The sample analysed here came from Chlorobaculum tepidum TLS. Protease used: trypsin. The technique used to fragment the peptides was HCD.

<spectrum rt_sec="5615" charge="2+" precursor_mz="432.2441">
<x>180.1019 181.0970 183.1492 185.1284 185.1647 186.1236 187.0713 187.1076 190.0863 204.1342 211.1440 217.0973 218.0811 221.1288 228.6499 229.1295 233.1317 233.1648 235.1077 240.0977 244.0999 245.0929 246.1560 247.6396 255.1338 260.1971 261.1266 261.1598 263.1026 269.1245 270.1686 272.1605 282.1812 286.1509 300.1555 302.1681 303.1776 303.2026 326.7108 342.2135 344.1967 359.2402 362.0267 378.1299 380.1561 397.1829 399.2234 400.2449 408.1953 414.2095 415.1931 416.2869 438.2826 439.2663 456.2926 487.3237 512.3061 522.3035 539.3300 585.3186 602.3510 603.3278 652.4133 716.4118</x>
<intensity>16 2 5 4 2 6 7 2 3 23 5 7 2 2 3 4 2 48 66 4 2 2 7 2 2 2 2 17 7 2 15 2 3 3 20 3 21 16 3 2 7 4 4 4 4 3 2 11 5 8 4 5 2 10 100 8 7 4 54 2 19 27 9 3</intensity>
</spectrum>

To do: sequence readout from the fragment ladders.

Precursor: m/z 432.2441; charge: 2+; neutral mass: 862.474 Da.

y ladder, starting at 19.018 for water plus a proton, read from the C-terminus:
y2 246.1560: +227.1382 = perhaps A + R, or L/I + N, or Q + V (order unknown)
y3 359.2402: +113.0842 = L/I
y4 456.2926: +97.0524 = P
y5 603.3278: +147.0352 = M(+15.99)
y6 716.4118: +113.0840 = L/I
Between the last y ion and the whole peptide (MH+): 147.07 = F

b-ion series, N-terminus onward, starting at 1.007 (a proton):
b2 261.1598: +260.1525 = perhaps F + L/I (order unknown)
b3 408.1953: +147.0355 = M(+15.99)

Combined: FLM[Oxidation]PL[gap 227.1382]. These steps give only the mass of each gap. Leu and Ile weigh the same, so both are written L.

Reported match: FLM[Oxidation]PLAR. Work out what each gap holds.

Gap 227.1382 -> AR (227.138)
The peptide's calculated mass is 862.473 Da.

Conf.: 0.99
Interpreted peaks: 246.16: y2+, 359.24: y3+, 456.29: y4+, 228.65: y4++, 603.33: y5+, 302.17: y5++, 716.41: y6+, 261.16: b2+, 408.20: b3+, 229.13: y2-NH3+, 342.21: y3-NH3+, 438.28: y4-H2O+, 439.27: y4-NH3+, 539.33: y5-CH4SO+, 270.17: y5-CH4SO++, 652.41: y6-CH4SO+, 344.20: b3-CH4SO+, 233.16: a2+, 400.24: parent-CH4SO++, 282.18: int(PLA)
Likely interfering peptide: DFDALVGK (2+, m/z 432.73): 204.13: y2+, 263.10: b2+, 303.20: y3+, 378.13: b3+, 416.29: y4+, 487.32: y5+, 602.35: y6+